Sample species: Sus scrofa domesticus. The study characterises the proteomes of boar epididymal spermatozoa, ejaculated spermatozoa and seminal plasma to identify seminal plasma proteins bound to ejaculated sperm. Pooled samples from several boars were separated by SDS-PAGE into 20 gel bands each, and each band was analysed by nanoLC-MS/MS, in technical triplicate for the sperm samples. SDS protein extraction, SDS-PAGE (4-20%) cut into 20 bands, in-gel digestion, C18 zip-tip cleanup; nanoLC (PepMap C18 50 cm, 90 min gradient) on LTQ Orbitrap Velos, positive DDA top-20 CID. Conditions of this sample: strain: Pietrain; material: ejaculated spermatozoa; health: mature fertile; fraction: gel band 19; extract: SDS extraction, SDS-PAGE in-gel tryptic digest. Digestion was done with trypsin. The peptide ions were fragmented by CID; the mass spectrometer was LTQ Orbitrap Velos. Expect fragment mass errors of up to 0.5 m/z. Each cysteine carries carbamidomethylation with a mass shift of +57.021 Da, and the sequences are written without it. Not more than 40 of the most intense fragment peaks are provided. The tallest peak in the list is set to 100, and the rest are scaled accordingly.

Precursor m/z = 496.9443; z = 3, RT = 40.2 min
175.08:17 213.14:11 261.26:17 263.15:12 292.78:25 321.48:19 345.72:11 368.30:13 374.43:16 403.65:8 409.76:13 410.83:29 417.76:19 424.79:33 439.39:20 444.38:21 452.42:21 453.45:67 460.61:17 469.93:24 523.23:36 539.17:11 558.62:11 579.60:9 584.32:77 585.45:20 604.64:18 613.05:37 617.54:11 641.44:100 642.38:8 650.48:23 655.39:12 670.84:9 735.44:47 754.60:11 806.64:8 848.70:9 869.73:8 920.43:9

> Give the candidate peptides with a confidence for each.
  TGHGVAPDIGPIINK | 99%

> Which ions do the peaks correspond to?
y2 at 261.26; y5++ at 292.78; y6++ at 321.48; b8++ at 368.30; y3 at 374.43; b9++ at 424.79; b10-H2O++ or y13+++ at 444.38; b5 at 452.42; b10++ at 453.45; b6 at 523.23; b12++ at 558.62; y5 at 584.32; y5 M+1 at 585.45; y6 at 641.44; y6 M+1 at 642.38; b8 at 735.44; y7 at 754.60; b9 at 848.70; y8 at 869.73

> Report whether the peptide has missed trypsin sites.
Zero missed sites.